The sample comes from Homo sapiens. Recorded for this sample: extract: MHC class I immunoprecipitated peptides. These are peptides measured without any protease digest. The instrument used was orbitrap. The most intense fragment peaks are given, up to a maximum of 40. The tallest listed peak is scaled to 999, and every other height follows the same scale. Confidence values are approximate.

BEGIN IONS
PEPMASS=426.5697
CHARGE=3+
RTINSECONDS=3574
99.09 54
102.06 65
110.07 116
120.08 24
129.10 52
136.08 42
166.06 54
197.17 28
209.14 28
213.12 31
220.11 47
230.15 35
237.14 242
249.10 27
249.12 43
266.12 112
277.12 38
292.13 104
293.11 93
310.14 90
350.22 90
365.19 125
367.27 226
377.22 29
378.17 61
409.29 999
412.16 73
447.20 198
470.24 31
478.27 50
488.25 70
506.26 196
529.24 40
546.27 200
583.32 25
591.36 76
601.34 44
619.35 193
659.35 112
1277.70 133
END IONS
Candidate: KTFEIIVHQY - 99%
Formula: C61H92N14O16; Mass error: +4.5 ppm; Backbone bonds with an ion: 7 of 9; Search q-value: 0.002; Observed mass: 1276.687 Da
Peak labels: {"310.14": "y2", "447.20": "y3", "546.27": "y4", "659.35": "y5", "230.15": "b2", "377.22": "b3", "506.26": "b4", "619.35": "b5", "292.13": "y2-H2O", "293.11": "y2-NH3", "529.24": "y4-NH3", "213.12": "b2-NH3", "488.25": "b4-H2O", "601.34": "b5-H2O", "350.22": "int(IVH)", "365.19": "int(VHQ)", "378.17": "int(TFE)", "102.06": "immonium E", "110.07": "immonium H", "120.08": "immonium F", "136.08": "immonium Y"}